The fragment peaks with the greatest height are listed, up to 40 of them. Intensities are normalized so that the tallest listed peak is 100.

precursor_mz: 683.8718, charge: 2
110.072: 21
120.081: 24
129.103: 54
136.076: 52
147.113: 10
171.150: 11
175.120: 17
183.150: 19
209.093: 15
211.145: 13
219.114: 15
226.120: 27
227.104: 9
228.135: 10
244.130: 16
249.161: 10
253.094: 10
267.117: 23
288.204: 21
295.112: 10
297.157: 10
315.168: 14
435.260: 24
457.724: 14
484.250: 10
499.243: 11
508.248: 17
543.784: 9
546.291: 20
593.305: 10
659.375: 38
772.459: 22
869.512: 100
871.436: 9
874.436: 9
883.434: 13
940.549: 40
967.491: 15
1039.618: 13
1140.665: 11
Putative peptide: VVATLFFEPSTR (weak, 60%)
Ion assignments: 175.12 [y1], 883.43 [y7], 171.15 [a2], 120.08 [imm F]

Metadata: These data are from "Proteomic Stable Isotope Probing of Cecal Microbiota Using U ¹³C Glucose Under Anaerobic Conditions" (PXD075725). Sample conditions: organism: mouse cecal microbiota; treatment: 100% U-13C glucose labelling; medium: deoxygenated M9 medium with 0.3 g/L sodium thioglycolate; setting: anaerobic incubation. The sample was digested using trypsin. How were the spectra acquired? On Orbitrap Fusion Lumos, using HCD.